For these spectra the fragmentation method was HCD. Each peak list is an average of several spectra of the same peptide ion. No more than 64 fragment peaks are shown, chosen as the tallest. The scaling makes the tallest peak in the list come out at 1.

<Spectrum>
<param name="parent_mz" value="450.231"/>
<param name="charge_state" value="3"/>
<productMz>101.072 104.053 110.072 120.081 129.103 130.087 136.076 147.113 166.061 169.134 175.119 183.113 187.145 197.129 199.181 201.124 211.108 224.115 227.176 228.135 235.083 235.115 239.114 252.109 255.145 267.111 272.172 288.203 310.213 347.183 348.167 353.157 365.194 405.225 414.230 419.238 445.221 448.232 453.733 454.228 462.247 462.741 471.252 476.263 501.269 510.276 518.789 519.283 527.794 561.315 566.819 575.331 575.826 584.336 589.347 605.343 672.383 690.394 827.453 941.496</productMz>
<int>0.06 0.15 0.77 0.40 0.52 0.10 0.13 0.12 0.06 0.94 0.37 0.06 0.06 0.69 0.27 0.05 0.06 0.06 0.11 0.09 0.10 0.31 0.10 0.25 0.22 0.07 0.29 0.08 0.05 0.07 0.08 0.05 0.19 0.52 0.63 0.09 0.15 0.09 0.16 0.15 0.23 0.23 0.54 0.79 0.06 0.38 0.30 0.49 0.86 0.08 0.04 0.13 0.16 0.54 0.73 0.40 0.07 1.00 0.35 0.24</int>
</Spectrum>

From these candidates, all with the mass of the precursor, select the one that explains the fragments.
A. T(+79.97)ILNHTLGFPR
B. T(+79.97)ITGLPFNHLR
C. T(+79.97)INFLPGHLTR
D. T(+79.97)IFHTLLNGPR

Option A. The matched b and y ions number 12 for A, 4 for B, 3 for C and 5 for D.

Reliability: near certain, 99%
Explained peaks:
H immonium: 110.072
F immonium: 120.081
y1: 175.119
b2-H3PO4: 197.129
internal IL-CO: 199.181
internal NH-CO: 224.115
internal IL: 227.176
internal LN: 228.135
internal HT: 239.114
internal NH: 252.109
y2-NH3: 255.145
a2: 267.111
y2: 272.172
b3-H3PO4: 310.213
internal NHT: 353.157
internal LNH: 365.194
y7-H2O^2+: 405.225
y7^2+: 414.230
y3: 419.238
y8-H2O^2+: 462.247
y8-NH3^2+: 462.741
y8^2+: 471.252
y4: 476.263
y9-H2O^2+: 518.789
y9-NH3^2+: 519.283
y9^2+: 527.794
b5-H3PO4: 561.315
y10-H2O^2+: 575.331
y10-NH3^2+: 575.826
y10^2+: 584.336
y5: 589.347
y6-H2O: 672.383
y6: 690.394
y7: 827.453
y8: 941.496